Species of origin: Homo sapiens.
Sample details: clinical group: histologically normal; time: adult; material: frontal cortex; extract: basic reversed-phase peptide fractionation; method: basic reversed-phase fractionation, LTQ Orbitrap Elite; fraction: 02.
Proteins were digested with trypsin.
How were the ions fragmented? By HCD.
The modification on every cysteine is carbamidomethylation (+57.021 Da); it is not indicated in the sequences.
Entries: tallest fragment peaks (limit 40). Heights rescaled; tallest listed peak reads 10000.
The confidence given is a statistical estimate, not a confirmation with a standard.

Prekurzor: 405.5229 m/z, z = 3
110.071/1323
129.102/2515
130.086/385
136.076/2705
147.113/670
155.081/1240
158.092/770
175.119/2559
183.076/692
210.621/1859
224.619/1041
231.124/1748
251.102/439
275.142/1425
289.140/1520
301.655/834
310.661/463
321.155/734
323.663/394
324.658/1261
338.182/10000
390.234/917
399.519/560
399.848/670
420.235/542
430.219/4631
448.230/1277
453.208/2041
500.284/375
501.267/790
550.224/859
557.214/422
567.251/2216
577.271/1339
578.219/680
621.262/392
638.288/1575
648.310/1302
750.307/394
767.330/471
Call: [Gln->pyro-Glu]-QAKHEANDYR, 99%
Modified residues: cyclisation to pyroglutamate on the N-terminus | Monoisotopic mass: 1213.5476 Da | Measured neutral mass: 1213.547 Da
Peak assignments:
mz,ion
175.119,y1
338.182,y2
453.208,y3
567.251,y4
638.288,y5
767.330,y6
183.076,b2
448.230,b4
224.619,b4++
577.271,b5
289.140,b5++
648.310,b6
324.658,b6++
158.092,y1-NH3
321.155,y2-NH3
550.224,y4-NH3
621.262,y5-NH3
750.307,y6-NH3
430.219,b4-H2O
155.081,a2
420.235,a4
399.519,precursor-H2O+++
399.848,precursor-NH3+++
110.071,H immonium
136.076,Y immonium